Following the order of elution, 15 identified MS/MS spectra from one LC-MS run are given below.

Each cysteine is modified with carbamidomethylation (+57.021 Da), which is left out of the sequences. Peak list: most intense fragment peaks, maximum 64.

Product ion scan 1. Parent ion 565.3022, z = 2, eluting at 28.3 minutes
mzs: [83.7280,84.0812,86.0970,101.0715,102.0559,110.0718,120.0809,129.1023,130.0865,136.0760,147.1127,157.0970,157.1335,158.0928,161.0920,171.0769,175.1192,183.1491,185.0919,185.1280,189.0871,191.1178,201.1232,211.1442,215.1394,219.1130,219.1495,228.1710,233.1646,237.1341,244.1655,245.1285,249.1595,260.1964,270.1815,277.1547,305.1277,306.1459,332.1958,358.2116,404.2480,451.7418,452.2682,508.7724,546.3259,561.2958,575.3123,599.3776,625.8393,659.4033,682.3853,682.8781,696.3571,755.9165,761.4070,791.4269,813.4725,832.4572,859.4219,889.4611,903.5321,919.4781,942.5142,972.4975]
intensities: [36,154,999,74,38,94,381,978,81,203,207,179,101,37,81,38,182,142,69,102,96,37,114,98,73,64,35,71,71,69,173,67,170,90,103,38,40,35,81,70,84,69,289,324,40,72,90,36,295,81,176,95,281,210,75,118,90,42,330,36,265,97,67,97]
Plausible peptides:
- GVIYYEGTVK at M+1: 99%
Molecular formula: C53H81N11O16 | Share of listed intensity explained: 42% | Bonds covered: 5 of 9 | Organism: Psylliodes chrysocephalus | Observed mass: 1128.590 Da (M+1 peak)
What each peak is:
86.0970 imm(L/I)
129.1023 a2
859.4219 y7
696.3571 y6
147.1127 y1
136.0760 imm(Y)
157.0970 b2
84.0812 imm(K-NH3)
270.1815 b3
972.4975 y8
404.2480 y4
130.0865 y1-NH3
228.1710 y2-H2O
102.0559 imm(E)

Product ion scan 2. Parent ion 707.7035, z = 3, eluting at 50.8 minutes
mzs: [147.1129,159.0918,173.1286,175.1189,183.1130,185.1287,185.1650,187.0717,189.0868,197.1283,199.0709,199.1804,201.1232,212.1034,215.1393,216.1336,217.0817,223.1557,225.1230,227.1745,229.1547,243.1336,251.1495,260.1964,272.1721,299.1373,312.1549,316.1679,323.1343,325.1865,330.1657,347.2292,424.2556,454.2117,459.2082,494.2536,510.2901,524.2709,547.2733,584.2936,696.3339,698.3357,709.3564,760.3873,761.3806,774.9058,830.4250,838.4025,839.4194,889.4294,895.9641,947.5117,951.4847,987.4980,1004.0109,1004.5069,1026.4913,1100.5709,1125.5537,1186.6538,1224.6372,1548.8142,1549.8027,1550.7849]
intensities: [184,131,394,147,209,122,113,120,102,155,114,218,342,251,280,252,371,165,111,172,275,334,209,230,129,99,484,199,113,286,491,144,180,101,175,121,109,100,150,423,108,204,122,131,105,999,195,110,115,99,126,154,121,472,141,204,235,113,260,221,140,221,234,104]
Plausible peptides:
- ISELEPNLVVHESYYSKL at M+1: 99%
Molecular formula: C97H150N22O31 | Share of listed intensity explained: 46% | Bonds covered: 13 of 17 | Organism: Psylliodes chrysocephalus | Observed mass: 2120.089 Da (M+1 peak)
What each peak is:
774.9058 y13^2+
330.1657 b3
312.1549 b3-H2O
173.1286 a2
201.1232 b2
325.1865 int PNL
1125.5537 y9
1026.4913 y8
260.1964 y2
1548.8142 y13
183.1130 b2-H2O
1004.5069 y17^2+ iso1
830.4250 y14-H2O^2+
424.2556 int PNLV
459.2082 int SELE
347.2292 y3
1004.0109 y17^2+
1224.6372 y10
760.3873 y6
895.9641 y15^2+
951.4847 y16-H2O^2+
839.4194 y14^2+
510.2901 y4
889.4294 y7

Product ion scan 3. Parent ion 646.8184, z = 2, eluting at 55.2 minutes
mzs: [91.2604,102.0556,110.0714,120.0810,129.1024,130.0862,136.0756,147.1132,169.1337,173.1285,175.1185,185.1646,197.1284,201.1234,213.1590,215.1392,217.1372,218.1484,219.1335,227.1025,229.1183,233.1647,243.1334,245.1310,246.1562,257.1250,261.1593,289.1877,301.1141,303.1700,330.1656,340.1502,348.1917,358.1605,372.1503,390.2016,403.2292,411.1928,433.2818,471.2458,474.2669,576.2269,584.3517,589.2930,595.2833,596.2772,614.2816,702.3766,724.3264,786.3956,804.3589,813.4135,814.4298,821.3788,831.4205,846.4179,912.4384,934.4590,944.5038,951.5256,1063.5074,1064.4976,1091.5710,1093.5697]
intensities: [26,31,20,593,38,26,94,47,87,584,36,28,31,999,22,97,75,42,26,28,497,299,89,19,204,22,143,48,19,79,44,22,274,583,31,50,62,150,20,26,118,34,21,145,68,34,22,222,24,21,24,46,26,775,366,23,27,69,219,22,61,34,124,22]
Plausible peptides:
- DIEIPESFDAR at M+1: 90%
Molecular formula: C56H86N14O21 | Share of listed intensity explained: 55% | Bonds covered: 7 of 10 | Observed mass: 1291.622 Da (M+1 peak)
What each peak is:
201.1234 a2
821.3788 y7
120.0810 imm(F)
358.1605 b3
229.1183 b2
246.1562 y2
411.1928 y7^2+
215.1392 int IE-CO
243.1334 int IE
934.4590 y8
595.2833 y5
1063.5074 y9
330.1656 a3
175.1185 y1
576.2269 int PESFD
102.0556 imm(E)
227.1025 int PE
471.2458 b4
724.3264 y6
804.3589 y7-NH3
340.1502 b3-H2O

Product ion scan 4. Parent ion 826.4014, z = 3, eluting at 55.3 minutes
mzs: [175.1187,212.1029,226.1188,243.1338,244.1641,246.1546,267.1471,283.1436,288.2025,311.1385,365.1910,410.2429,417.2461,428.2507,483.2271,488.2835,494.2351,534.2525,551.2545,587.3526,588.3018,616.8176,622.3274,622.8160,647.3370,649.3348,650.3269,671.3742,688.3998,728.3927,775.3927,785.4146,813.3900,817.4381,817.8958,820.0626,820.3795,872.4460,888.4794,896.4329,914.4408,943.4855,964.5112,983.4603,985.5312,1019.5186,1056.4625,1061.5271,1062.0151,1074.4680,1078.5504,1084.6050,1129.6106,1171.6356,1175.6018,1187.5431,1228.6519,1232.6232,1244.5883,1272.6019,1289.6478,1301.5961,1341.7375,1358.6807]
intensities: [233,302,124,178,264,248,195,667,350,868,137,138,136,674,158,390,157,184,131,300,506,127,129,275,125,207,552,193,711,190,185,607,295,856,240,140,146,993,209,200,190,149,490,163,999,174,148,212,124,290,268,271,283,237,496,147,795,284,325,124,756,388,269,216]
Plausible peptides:
- NIHEGVYTCLGGPNFETVAELR at M+1: 99%
Molecular formula: C108H166N30O35S | Share of listed intensity explained: 47% | Bonds covered: 19 of 21 | Organism: Psylliodes chrysocephalus | Observed mass: 2476.182 Da (M+1 peak)
What each peak is:
817.4381 y7
1289.6478 y12
688.3998 y6
650.3269 b6
588.3018 y10^2+
1175.6018 y10
964.5112 y8
488.2835 y4
1301.5961 b12
288.2025 y2
212.1029 int PN
587.3526 y5
813.3900 b7
1074.4680 b9
1232.6232 y11
1078.5504 y9
175.1187 y1
1061.5271 y9-NH3
896.4329 b8-H2O
671.3742 y6-NH3
914.4408 b8
243.1338 int EL
494.2351 b4
1056.4625 b9-H2O
1187.5431 b10
820.0626 p-H2O^3+
365.1910 b3
417.2461 y3
551.2545 b5
622.3274 a6
616.8176 y11^2+

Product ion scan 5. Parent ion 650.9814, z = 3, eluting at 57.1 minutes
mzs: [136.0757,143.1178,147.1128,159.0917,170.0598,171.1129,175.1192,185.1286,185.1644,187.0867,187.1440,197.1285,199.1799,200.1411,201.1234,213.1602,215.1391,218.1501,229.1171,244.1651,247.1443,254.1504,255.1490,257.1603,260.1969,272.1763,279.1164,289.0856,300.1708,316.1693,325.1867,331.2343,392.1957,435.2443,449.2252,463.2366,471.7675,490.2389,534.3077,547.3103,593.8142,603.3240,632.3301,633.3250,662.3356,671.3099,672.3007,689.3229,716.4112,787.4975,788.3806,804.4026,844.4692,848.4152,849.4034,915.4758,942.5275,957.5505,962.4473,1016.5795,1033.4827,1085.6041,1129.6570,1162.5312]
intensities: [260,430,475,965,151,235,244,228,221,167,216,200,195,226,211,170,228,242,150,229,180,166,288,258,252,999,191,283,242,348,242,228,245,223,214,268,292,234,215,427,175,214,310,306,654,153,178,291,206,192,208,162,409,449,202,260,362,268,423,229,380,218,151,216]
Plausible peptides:
- WISTSNVEANWDTDLAK at M+1: 99%
Molecular formula: C86H128N22O30 | Share of listed intensity explained: 38% | Bonds covered: 11 of 16 | Organism: Psylliodes chrysocephalus | Observed mass: 1949.922 Da (M+1 peak)
What each peak is:
272.1763 a2
159.0917 imm(W)
662.3356 y6
147.1128 y1
848.4152 y7
547.3103 y5
962.4473 y8
1033.4827 y9
689.3229 b6
218.1501 y2
300.1708 b2
331.2343 y3
200.1411 y2-H2O
1162.5312 y10
201.1234 y2-NH3
672.3007 b6-NH3
671.3099 b6-H2O

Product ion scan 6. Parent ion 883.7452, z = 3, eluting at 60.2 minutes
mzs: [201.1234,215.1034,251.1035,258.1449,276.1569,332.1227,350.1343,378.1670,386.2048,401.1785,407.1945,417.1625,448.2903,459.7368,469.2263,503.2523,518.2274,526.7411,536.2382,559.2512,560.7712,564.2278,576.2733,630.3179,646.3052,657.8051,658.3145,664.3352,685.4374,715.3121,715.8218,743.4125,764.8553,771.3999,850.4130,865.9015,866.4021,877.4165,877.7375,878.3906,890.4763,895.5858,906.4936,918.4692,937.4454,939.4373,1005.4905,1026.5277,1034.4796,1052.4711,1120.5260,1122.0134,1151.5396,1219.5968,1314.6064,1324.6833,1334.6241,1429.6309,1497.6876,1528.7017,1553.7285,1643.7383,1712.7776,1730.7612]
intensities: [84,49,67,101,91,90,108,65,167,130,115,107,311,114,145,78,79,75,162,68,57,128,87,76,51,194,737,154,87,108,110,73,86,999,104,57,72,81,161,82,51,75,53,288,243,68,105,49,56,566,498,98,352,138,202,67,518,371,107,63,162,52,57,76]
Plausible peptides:
- REDGTVIFSDVDYVDSWKEMEK at M+1: 99%
Molecular formula: C116H174N28O41S | Share of listed intensity explained: 83% | Bonds covered: 17 of 21 | Organism: Psylliodes chrysocephalus | Observed mass: 2648.214 Da (M+1 peak)
What each peak is:
771.3999 b7
658.3145 b6
1052.4711 y8
1334.6241 b12
1120.5260 b10
1429.6309 y11
1151.5396 y9
918.4692 b8
937.4454 y7
1314.6064 y10
657.8051 y10^2+
386.2048 b7^2+
536.2382 y4
877.7375 p-NH3^3+
664.3352 y5
469.2263 y7^2+
1219.5968 b11
401.1785 b3
407.1945 y3
459.7368 b8^2+
350.1343 int FSD
715.3121 y11^2+
417.1625 int SDVD
1497.6876 b13
1005.4905 b9
850.4130 y6
258.1449 y2-H2O
276.1569 y2
332.1227 int FSD-H2O
576.2733 y9^2+
764.8553 y12^2+
201.1234 int TV
877.4165 p-H2O^3+
518.2274 y4-H2O
503.2523 b9^2+
630.3179 a6
1730.7612 y14
526.7411 y8^2+
559.2512 b5
378.1670 int VDY
1528.7017 y12
560.7712 b10^2+
1643.7383 y13
890.4763 a8
215.1034 int DV

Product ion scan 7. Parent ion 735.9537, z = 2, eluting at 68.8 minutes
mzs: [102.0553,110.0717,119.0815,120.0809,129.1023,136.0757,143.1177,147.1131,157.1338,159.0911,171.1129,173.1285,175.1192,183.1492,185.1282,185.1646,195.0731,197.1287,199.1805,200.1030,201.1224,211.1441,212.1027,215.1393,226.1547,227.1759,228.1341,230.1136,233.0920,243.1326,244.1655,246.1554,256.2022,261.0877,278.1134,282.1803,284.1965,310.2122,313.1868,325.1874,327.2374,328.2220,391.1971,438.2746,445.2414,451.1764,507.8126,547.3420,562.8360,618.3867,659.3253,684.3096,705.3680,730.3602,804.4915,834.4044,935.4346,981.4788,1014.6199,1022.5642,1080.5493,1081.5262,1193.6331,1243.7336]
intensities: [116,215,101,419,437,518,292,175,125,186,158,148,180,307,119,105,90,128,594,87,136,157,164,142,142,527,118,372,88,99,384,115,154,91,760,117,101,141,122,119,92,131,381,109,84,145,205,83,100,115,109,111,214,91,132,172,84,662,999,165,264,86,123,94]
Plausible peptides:
- LLTQPLSVASSLLK at M+1: 99%
Molecular formula: C67H120N16O20 | Share of listed intensity explained: 29% | Bonds covered: 7 of 13 | Organism: Psylliodes chrysocephalus | Observed mass: 1469.893 Da (M+1 peak)
What each peak is:
1014.6199 y10
199.1805 a2
227.1759 b2
129.1023 y1-H2O
507.8126 y10^2+
147.1131 y1
310.2122 b3-H2O
804.4915 y8
328.2220 b3
618.3867 y6
438.2746 b4-H2O
562.8360 y11-H2O^2+
1243.7336 y12
547.3420 y5

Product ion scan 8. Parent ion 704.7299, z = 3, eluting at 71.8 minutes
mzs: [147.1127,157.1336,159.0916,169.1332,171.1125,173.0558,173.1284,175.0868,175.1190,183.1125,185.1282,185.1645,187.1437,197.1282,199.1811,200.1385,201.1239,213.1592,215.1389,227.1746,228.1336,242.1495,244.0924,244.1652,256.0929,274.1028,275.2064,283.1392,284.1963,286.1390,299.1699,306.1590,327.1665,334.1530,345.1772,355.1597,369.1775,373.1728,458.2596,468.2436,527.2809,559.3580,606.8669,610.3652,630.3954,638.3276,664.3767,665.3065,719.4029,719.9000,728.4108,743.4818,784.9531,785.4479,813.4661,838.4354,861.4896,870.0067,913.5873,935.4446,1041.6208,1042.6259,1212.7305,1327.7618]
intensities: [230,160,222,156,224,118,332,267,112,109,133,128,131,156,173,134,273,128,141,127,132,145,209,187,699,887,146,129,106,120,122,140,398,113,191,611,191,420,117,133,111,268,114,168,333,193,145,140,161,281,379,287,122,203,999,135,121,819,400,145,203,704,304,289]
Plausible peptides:
- GDTVLGIQDGIEGLLAGNIKK at M+1: 99%
Molecular formula: C92H159N25O31 | Share of listed intensity explained: 77% | Bonds covered: 15 of 20 | Organism: Psylliodes chrysocephalus | Observed mass: 2111.168 Da (M+1 peak)
What each peak is:
813.4661 y16^2+
274.1028 b3
870.0067 y17^2+
1042.6259 y10
256.0929 b3-H2O
355.1597 b4-H2O
373.1728 b4
913.5873 y9
728.4108 y14^2+
630.3954 y6
173.1284 int TV-CO
1212.7305 y12
1327.7618 y13
743.4818 y7
719.9000 y14-NH3^2+
201.1239 int TV
559.3580 y5
147.1127 y1
171.1125 int LG
244.0924 int QD
785.4479 y15^2+ iso1
345.1772 a4
199.1811 int LL-CO
719.4029 y14-H2O^2+
157.1336 int LA-CO
275.2064 y2
242.1495 int IQ
664.3767 y13^2+
200.1385 int NI-CO
185.1282 int LA
468.2436 b5-H2O
228.1336 int NI
213.1592 int VL
185.1645 int VL-CO
227.1746 int LL
784.9531 y15^2+
299.1699 int GIQ
861.4896 y17-NH3^2+
286.1390 int DGI
173.0558 b2
606.8669 y12^2+
183.1125 int TV-H2O
284.1963 int LGI

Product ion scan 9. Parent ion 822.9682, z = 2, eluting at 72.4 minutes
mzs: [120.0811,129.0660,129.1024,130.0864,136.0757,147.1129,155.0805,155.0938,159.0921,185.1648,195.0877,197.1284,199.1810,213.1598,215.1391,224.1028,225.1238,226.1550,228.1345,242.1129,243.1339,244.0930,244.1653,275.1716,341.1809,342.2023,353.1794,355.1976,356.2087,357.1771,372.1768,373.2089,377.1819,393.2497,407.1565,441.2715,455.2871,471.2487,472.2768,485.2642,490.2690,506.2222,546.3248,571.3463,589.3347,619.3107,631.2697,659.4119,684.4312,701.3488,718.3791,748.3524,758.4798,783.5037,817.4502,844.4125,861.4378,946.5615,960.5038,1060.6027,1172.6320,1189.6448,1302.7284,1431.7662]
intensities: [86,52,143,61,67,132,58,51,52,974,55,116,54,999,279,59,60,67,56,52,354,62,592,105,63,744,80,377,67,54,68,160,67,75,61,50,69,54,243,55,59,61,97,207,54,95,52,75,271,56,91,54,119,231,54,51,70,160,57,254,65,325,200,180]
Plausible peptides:
- VLEIENYVLVVEPK at M+1: 99%
Molecular formula: C77H126N16O23 | Share of listed intensity explained: 81% | Bonds covered: 12 of 13 | Organism: Psylliodes chrysocephalus | Observed mass: 1643.922 Da (M+1 peak)
What each peak is:
213.1598 b2
185.1648 a2
342.2023 b3
244.1653 y2
355.1976 y3-H2O
243.1339 int LE
1189.6448 y10
215.1391 int LE-CO
684.4312 y6
1060.6027 y9
472.2768 y4
783.5037 y7
571.3463 y5
1302.7284 y11
1431.7662 y12
946.5615 y8
373.2089 y3
129.1024 y1-H2O
147.1129 y1
861.4378 b7
455.2871 b4
372.1768 int EIE
226.1550 y2-H2O
377.1819 int NYV
136.0757 imm(Y)
1172.6320 y10-NH3
244.0930 int EN
130.0864 y1-NH3
407.1565 int ENY
506.2222 int ENYV
225.1238 int LE-H2O
490.2690 int NYVL
960.5038 b8
485.2642 int LEIE
357.1771 int IEN
844.4125 b7-NH3
441.2715 int LVVE

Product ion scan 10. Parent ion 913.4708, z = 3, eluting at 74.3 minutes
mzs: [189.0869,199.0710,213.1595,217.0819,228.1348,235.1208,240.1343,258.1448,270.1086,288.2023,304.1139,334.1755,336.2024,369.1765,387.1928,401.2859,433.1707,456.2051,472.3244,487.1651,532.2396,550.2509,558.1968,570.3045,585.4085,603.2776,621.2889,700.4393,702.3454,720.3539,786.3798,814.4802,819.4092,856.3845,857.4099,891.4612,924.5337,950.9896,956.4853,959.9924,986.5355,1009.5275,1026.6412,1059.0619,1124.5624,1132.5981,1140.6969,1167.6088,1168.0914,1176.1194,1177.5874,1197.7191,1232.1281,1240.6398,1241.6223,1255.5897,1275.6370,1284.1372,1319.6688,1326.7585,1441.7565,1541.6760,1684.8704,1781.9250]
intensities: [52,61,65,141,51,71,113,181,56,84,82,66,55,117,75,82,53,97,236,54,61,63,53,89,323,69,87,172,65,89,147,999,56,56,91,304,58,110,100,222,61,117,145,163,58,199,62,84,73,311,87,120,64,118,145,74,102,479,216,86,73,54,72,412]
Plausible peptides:
- VASESFVVHPGWDEGNLVNDIALIR at M+1: 99%
Molecular formula: C123H189N33O38 | Share of listed intensity explained: 82% | Bonds covered: 19 of 24 | Organism: Psylliodes chrysocephalus | Observed mass: 2737.391 Da (M+1 peak)
What each peak is:
814.4802 y7
1284.1372 y23^2+
1781.9250 y16
585.4085 y5
1176.1194 y21^2+
891.4612 y16^2+
472.3244 y4
959.9924 y17^2+
1319.6688 y24^2+
1132.5981 y20^2+
258.1448 b3
700.4393 y6
1059.0619 y19^2+
1026.6412 y9
217.0819 int SE
1240.6398 y22^2+
1009.5275 y18^2+
369.1765 b4-H2O
240.1343 b3-H2O
950.9896 y17-H2O^2+
1275.6370 y23-NH3^2+
956.4853 b9
456.2051 b5-H2O
720.3539 b7
621.2889 b6
1326.7585 y12
288.2023 y2
1167.6088 y21-NH3^2+
304.1139 int SES
401.2859 y3
387.1928 b4
1441.7565 y13
1684.8704 y15
235.1208 int HP
603.2776 b6-H2O
334.1755 int SFV
702.3454 b7-H2O
213.1595 int LV
1232.1281 y22-NH3^2+
199.0710 int SE-H2O
856.3845 b16^2+
336.2024 int VVH
189.0869 int SE-CO
228.1348 int NL

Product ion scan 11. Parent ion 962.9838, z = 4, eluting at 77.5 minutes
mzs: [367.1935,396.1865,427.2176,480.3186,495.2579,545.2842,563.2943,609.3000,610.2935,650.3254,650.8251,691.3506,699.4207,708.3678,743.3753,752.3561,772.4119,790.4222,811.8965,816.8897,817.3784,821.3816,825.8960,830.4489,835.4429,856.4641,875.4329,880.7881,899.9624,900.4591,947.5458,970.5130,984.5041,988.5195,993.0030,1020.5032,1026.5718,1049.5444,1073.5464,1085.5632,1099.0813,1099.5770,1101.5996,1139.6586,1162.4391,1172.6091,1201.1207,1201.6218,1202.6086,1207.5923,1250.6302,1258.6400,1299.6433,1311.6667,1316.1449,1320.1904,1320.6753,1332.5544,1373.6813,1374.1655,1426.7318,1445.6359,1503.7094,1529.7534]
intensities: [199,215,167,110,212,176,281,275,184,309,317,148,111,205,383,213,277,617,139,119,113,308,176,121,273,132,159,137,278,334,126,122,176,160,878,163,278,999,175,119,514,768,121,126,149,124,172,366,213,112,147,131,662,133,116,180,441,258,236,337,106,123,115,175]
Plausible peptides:
- LNPQHTVPTIDDN[Deamidated]GFVLWESRPIMTYLVNQYGK at M+2: 90%
Molecular formula: C175H264N44O52S | Share of listed intensity explained: 61% | Bonds covered: 20 of 32 | Organism: Psylliodes chrysocephalus | Observed mass: 3847.906 Da (M+2 peak)
What each peak is:
1049.5444 y17^2+
993.0030 y16^2+
1099.5770 y18^2+ iso1
790.4222 b7
1099.0813 y18^2+
1201.6218 y20^2+ iso1
900.4591 y15^2+ iso1
563.2943 int PQHTV
899.9624 y15^2+
772.4119 b7-H2O
609.3000 y5
835.4429 y14^2+
1373.6813 y23^2+
752.3561 b14^2+
495.2579 y4
708.3678 y6
367.1935 y3
825.8960 b15^2+
984.5041 y8
1201.1207 y20^2+
427.2176 int PTID
988.5195 b9
875.4329 b16^2+
691.3506 b6
1250.6302 b22-H2O^2+
1311.6667 y11-H2O
1258.6400 y21^2+
1172.6091 y19^2+
970.5130 b9-H2O
1101.5996 b10
816.8897 b15-H2O^2+
1085.5632 y9
1316.1449 b23^2+
1503.7094 b14
817.3784 b15-NH3^2+
1426.7318 y12

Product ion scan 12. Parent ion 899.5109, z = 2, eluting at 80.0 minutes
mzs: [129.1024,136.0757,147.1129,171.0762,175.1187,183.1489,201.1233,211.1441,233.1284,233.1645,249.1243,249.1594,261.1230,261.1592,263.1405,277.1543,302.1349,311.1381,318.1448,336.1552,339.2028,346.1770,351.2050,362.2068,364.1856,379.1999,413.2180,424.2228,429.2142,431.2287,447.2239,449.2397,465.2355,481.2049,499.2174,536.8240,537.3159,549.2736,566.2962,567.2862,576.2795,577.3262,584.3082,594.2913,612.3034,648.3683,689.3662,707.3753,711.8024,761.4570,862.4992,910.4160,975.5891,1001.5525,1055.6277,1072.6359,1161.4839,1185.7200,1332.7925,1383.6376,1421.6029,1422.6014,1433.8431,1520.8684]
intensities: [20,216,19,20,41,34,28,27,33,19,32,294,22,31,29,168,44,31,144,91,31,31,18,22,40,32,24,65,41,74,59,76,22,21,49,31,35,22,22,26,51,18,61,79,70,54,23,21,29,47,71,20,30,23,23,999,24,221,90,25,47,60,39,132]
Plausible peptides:
- YISTFLPLTLATTSLR at M+1: 99%
Molecular formula: C84H137N19O24 | Share of listed intensity explained: 77% | Bonds covered: 11 of 15 | Organism: Psylliodes chrysocephalus | Observed mass: 1797.007 Da (M+1 peak)
What each peak is:
1072.6359 y10
249.1594 a2
1185.7200 y11
136.0757 imm(Y)
277.1543 b2
318.1448 int STF-H2O
1520.8684 y14
336.1552 int STF
1332.7925 y12
594.2913 b5-H2O
449.2397 int ISTF
862.4992 y8
612.3034 b5
584.3082 a5
447.2239 b4-H2O
648.3683 y6
761.4570 y7
175.1187 y1
364.1856 b3
1433.8431 y13
183.1489 int LP-CO
249.1243 int TF
261.1592 int FL
536.8240 y10^2+
346.1770 b3-H2O
975.5891 y9
201.1233 int IS
211.1441 int LP
362.2068 int TFL
465.2355 b4
707.3753 b6-H2O
233.1645 int FL-CO
577.3262 y5

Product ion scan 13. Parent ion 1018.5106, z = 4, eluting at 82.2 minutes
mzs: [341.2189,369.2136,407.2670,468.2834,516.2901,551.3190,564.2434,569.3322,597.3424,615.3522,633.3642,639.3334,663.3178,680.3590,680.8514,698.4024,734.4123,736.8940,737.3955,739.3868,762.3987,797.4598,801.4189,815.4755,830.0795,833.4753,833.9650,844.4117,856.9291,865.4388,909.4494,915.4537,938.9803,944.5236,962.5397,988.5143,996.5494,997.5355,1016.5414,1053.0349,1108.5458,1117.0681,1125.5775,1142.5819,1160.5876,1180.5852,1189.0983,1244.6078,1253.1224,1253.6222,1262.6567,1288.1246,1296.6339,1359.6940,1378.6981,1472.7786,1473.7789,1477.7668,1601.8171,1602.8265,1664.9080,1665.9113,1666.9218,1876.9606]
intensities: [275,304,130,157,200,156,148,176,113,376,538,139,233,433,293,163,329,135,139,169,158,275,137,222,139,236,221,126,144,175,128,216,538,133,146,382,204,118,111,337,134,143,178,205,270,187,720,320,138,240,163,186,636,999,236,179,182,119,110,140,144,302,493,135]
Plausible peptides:
- SIGPLTFVFTGSGNVSQGSQEVFQELPHEYVTPEFLK at M+2: 98%
Molecular formula: C187H278N44O58 | Share of listed intensity explained: 71% | Bonds covered: 24 of 36 | Organism: Psylliodes chrysocephalus | Observed mass: 4070.013 Da (M+2 peak)
What each peak is:
1359.6940 y11
1189.0983 y20^2+
1296.6339 y22^2+
633.3642 y5
938.9803 y15^2+
680.3590 y11^2+
988.5143 y16^2+
615.3522 y5-H2O
1053.0349 y17^2+
734.4123 y6
369.2136 int GPLT
797.4598 b8-H2O
1160.5876 y19^2+
1253.6222 y21^2+ iso1
1378.6981 b14
833.4753 y7
815.4755 b8
996.5494 y8
1180.5852 y20-NH3^2+
1288.1246 y22-NH3^2+
1473.7789 y12 iso1
1472.7786 y12
1125.5775 y9
569.3322 b6
865.4388 y14^2+
1262.6567 y10
468.2834 b5
551.3190 b6-H2O
962.5397 b9
856.9291 y14-NH3^2+
1117.0681 y18^2+
1602.8265 y13 iso1
737.3955 y12^2+ iso1
1253.1224 y21^2+
801.4189 y13^2+
736.8940 y12^2+
1876.9606 y15
1108.5458 y9-NH3
944.5236 b9-H2O
407.2670 y3
1477.7668 b15
1601.8171 y13

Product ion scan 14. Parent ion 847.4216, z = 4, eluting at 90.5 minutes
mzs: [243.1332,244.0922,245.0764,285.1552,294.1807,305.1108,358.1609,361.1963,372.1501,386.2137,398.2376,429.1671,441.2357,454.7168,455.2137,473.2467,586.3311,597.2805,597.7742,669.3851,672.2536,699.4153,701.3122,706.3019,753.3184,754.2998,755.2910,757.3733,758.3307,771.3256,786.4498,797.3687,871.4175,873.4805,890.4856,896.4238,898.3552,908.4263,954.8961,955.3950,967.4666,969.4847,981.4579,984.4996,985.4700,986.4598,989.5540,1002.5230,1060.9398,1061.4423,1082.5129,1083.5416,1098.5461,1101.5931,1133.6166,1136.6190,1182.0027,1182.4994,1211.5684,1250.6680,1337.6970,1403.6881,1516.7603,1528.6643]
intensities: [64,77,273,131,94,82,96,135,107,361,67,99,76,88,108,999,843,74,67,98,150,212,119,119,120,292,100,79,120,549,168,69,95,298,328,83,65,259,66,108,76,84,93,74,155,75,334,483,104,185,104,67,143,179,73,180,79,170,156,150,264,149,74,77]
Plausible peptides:
- NEQGQDVPLTEMEGINILGNMVESSILSPNR at M+2: 95%
Molecular formula: C141H234N40O52S2 | Share of listed intensity explained: 55% | Bonds covered: 19 of 30 | Organism: Psylliodes chrysocephalus | Observed mass: 3385.657 Da (M+2 peak)
What each peak is:
473.2467 y4
586.3311 y5
771.3256 b7
1002.5230 y9
386.2137 y3
873.4805 y8
754.2998 b7-NH3
699.4153 y6
1101.5931 y10
786.4498 y7
1211.5684 b11
672.2536 b6
1403.6881 y13
285.1552 y5-NH3^2+
753.3184 b7-H2O
372.1501 b3
1082.5129 b10
429.1671 b4
981.4579 b9
1528.6643 b14
244.0922 b2
441.2357 int PLTE
1516.7603 y14
984.4996 y9-H2O
398.2376 int GINI

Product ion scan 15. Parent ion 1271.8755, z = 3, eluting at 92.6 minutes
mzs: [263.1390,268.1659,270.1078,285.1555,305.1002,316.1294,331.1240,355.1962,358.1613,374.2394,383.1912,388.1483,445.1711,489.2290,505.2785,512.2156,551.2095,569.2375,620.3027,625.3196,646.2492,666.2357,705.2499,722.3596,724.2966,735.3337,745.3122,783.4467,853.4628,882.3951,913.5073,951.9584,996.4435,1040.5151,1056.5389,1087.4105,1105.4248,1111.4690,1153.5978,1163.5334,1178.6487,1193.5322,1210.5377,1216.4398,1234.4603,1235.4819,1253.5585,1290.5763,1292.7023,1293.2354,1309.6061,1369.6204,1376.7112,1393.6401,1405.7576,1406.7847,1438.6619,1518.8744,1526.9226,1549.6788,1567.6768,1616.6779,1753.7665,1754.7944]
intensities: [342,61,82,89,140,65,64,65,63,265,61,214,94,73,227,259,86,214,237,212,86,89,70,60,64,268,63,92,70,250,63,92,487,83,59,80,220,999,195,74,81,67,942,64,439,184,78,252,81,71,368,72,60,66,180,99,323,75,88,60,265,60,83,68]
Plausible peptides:
- DSQGYDGPPGMEPDGIIESN[Deamidated]WEEVVDNFDDMNLK: 85%
- DSQGYDGPPGMEPDGIIESNWEEVVDNFDDMNLK at M+1: 5%
Deamidation and a 13C precursor both add about 1 Da.
Molecular formula: C163H237N39O63S2 | Share of listed intensity explained: 68% | Bonds covered: 18 of 33 | Organism: Psylliodes chrysocephalus | Observed mass: 3812.605 Da
What each peak is for the first candidate:
1111.4690 y9
1210.5377 y10
996.4435 y8
1234.4603 b12
1309.6061 y11
1438.6619 y12
735.3337 y6
374.2394 y3
1567.6768 y13
512.2156 int PPGME
1290.5763 y22^2+
882.3951 y7
620.3027 y5
505.2785 y4
1105.4248 b11
388.1483 b4
625.3196 int PDGIIE
445.1711 int WEE
666.2357 b6
551.2095 b5
1753.7665 y14
270.1078 int DGP
1087.4105 b11-H2O
705.2499 b7-H2O
316.1294 int WE
331.1240 b3
358.1613 int EEV
383.1912 int PDGI
1549.6788 y13-H2O

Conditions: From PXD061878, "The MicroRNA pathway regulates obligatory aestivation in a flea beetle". Sample: Psylliodes chrysocephalus. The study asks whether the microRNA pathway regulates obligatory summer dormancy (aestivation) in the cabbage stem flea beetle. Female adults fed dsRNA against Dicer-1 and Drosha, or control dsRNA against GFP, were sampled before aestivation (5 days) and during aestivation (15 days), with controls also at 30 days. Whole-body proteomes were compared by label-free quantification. The sample: material: whole body, adult females (pool of 4). The proteins were cleaved with trypsin. Spectra from Q Exactive, fragmentation method HCD.